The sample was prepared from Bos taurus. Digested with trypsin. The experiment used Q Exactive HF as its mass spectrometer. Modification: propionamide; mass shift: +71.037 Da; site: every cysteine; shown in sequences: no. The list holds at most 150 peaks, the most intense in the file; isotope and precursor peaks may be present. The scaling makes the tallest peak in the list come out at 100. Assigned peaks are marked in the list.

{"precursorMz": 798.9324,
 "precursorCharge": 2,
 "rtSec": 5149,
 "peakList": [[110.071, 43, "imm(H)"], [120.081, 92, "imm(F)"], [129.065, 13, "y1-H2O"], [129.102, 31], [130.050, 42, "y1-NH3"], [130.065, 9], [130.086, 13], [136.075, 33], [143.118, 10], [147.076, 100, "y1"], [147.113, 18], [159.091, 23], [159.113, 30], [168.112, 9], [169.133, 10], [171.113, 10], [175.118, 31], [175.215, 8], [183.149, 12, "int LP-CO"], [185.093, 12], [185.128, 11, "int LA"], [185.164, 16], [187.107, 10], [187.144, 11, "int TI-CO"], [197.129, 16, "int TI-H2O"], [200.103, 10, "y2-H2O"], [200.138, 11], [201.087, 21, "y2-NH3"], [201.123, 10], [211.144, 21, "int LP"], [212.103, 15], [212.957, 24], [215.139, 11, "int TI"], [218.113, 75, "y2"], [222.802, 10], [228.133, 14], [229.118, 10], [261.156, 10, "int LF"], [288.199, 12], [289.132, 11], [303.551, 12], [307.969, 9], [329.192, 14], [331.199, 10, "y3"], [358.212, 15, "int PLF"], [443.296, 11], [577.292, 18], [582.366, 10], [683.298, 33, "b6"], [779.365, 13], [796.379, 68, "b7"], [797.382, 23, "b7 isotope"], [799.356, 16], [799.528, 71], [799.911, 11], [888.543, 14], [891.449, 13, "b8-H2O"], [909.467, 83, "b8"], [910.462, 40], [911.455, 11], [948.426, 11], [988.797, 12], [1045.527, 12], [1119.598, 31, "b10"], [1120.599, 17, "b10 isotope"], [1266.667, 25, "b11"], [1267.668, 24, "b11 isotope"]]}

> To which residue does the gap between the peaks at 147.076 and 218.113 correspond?
Gap: 71.037 | Match: alanine (A) | Residue mass: 71.037

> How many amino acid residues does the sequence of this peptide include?
It has 14 residues.

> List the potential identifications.
DSTIEHLLPLFLAQ
Confidence: 99%

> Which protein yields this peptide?
Serine/threonine-protein phosphatase 2A 65 kDa regulatory subunit A alpha isoform (PPP2R1A, Q32PI5), residues 359 to 372.